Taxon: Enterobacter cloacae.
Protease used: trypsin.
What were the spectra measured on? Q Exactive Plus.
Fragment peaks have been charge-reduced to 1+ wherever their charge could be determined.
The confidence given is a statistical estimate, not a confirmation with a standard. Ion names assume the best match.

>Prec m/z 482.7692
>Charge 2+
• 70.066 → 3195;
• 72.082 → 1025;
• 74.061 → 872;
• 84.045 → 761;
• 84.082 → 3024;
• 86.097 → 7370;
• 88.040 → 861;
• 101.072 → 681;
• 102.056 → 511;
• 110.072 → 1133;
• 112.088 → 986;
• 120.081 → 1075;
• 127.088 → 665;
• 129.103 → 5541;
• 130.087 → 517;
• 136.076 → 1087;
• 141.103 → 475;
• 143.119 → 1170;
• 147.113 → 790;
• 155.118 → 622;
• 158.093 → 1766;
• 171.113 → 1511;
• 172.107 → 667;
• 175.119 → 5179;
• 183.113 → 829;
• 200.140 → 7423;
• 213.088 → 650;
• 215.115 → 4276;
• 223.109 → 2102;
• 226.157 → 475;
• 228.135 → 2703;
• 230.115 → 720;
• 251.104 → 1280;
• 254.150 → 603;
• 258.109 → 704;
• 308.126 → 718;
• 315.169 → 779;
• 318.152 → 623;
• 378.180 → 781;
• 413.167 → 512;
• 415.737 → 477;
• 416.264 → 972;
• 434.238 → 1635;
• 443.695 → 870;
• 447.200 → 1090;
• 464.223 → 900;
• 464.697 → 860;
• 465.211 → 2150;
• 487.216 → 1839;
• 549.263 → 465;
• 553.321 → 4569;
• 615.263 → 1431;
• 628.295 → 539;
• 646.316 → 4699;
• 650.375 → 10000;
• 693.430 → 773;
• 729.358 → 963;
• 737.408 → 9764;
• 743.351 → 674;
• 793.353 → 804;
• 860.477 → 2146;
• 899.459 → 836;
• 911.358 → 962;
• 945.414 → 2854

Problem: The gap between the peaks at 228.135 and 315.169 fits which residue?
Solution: It works out to 87.034, which fits serine (S) (residue mass 87.032).

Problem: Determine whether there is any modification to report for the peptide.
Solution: No, none to report.

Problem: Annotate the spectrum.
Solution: 70.066: immonium P, 84.045: immonium Q-NH3, 86.097: immonium L/I, 101.072: immonium Q, 110.072: immonium H, 112.088: immonium R-NH3, 158.093: y1-NH3, 175.119: y1, 200.140: a2, 228.135: b2, 315.169: b3, 416.264: y3, 553.321: y4, 650.375: y5, 737.408: y6

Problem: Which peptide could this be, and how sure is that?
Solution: NISPHLQR (99%)

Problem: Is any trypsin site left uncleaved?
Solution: The peptide contains none.

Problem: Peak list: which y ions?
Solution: y1, y3, y4, y5 and y6.

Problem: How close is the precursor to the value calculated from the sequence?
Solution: Theory gives m/z 482.7698; the error is then -1.2 ppm.